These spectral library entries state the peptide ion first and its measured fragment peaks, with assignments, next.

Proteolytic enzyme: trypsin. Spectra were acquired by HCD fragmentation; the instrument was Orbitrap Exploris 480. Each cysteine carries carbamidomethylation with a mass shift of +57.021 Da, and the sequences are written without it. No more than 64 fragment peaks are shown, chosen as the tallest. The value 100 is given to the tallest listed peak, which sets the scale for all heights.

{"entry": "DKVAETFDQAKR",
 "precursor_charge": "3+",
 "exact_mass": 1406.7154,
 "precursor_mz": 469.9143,
 "mz": [101.071, 102.055, 110.071, 120.081, 129.103, 130.087, 136.076, 147.113, 171.114, 173.092, 175.119, 201.087, 201.124, 209.092, 226.119, 229.119, 240.134, 241.083, 244.130, 263.167, 319.708, 343.203, 369.179, 412.741, 413.243, 431.572, 433.232, 463.905, 464.006, 464.249, 468.257, 477.262, 477.764, 496.268, 496.516, 496.769, 497.752, 502.315, 508.307, 509.298, 513.266, 513.596, 524.024, 524.273, 525.331, 533.271, 541.782, 542.283, 543.275, 550.606, 551.280, 556.605, 567.789, 576.295, 576.796, 582.806, 617.338, 640.820, 641.316, 696.837, 705.340, 705.839, 764.407, 865.456],
 "intensity": [6, 49, 16, 21, 100, 6, 8, 6, 8, 6, 17, 8, 16, 9, 16, 6, 23, 10, 11, 7, 15, 6, 6, 23, 25, 7, 11, 11, 8, 14, 9, 18, 25, 6, 6, 7, 9, 10, 11, 7, 12, 24, 8, 15, 7, 38, 7, 13, 6, 18, 8, 10, 7, 28, 52, 22, 18, 9, 16, 10, 15, 32, 11, 11],
 "label": ["Q immonium", "E immonium", "", "F immonium", "", "", "", "", "", "", "y1", "", "", "", "b2-18", "", "", "", "b2", "", "", "", "", "", "", "y11^3", "y7^2", "parent-18^3", "", "", "", "", "", "", "", "", "y8^2", "y4", "", "", "", "", "", "", "", "y9^2", "", "", "b5", "", "", "", "", "", "", "y10^2", "y5", "", "", "", "", "", "y6", "y7"]}
Estimated confidence: very strong

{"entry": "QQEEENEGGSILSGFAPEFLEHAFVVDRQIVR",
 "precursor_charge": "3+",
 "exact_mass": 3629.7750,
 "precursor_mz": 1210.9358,
 "mz": [101.071, 133.921, 133.958, 133.995, 146.093, 175.119, 226.120, 240.097, 257.124, 259.092, 336.220, 369.139, 430.178, 497.194, 498.187, 515.211, 566.334, 601.854, 627.232, 670.383, 671.426, 734.910, 865.479, 870.305, 871.323, 978.029, 978.529, 1013.549, 1087.589, 1115.601, 1116.091, 1150.556, 1159.113, 1162.587, 1193.583, 1194.236, 1199.256, 1204.924, 1205.261, 1215.653, 1272.197, 1272.688, 1297.613, 1315.682, 1316.212, 1344.228, 1344.724, 1372.739, 1411.663, 1412.669, 1428.723, 1429.245, 1437.257, 1437.760, 1486.273, 1494.274, 1551.242, 1558.788, 1623.822, 1667.842, 1679.819, 1687.825, 1688.393, 1688.849],
 "intensity": [5, 5, 6, 5, 5, 5, 4, 10, 9, 6, 5, 7, 4, 3, 7, 4, 4, 6, 6, 8, 6, 6, 4, 12, 5, 29, 42, 15, 5, 17, 27, 4, 30, 4, 6, 4, 14, 28, 100, 26, 5, 10, 4, 5, 15, 9, 16, 26, 6, 7, 4, 4, 8, 17, 4, 14, 3, 7, 11, 4, 5, 6, 13, 12],
 "label": ["a1", "", "", "", "", "y1", "", "b2-17", "b2", "internal EE", "y5^2", "b3-17", "", "b4-18", "b4-17", "b4", "y9^2", "y10^2", "b5-17", "y11^2", "y5", "y12^2", "", "b7-17", "", "y16^2", "y16^2 isotope", "y17^2", "", "y19^2", "", "", "y20^2", "", "", "", "", "parent-18^3", "parent-17^3", "y21^2", "y22^2", "y22^2 isotope", "", "", "", "y24^2", "y24^2 isotope", "y25^2", "", "", "y26-17^2", "", "y26^2", "y26^2 isotope", "", "y27^2", "", "y28^2", "", "", "", "y30^2", "", ""]}
Estimated confidence: very strong